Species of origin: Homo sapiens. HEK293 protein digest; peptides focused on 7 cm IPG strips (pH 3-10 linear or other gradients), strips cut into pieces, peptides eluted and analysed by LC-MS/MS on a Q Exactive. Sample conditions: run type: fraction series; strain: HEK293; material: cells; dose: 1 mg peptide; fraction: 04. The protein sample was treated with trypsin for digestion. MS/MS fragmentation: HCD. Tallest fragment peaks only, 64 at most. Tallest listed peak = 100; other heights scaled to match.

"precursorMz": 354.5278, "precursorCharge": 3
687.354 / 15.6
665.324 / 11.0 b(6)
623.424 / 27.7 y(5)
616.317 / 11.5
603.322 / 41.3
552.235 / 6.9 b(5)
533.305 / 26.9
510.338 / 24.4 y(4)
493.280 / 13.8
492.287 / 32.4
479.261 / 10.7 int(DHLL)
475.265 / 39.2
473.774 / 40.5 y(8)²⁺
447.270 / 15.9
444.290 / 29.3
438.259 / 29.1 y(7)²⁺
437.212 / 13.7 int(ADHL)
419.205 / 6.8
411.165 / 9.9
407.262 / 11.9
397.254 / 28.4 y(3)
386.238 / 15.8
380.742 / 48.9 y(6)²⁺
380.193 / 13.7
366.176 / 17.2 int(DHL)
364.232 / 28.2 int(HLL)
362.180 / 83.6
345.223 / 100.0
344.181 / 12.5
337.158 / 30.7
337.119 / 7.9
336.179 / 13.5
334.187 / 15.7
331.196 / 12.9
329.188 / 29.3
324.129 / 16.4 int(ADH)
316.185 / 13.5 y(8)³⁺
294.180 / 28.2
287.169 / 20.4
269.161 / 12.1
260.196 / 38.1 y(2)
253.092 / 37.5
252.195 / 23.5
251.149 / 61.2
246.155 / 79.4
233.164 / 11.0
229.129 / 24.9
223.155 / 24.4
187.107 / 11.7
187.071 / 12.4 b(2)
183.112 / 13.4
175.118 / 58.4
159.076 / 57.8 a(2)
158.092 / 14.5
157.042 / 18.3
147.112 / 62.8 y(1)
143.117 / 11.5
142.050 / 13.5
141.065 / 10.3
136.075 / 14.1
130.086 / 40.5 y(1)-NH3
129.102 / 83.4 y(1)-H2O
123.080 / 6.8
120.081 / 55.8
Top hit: N[Deamidated]ADHLLHLK
P(correct): 99%
Chemical formula: C47H76N14O14
Calculated mass: 1060.5665 Da
Error: -4.7 ppm
Explained intensity: 35%
Cleavages seen: 8 of 8
From protein: U3 small nucleolar RNA-associated protein 4 homolog (UTP4, Q969X6)
Protein positions: 378-386
Neutral mass: 1060.562 Da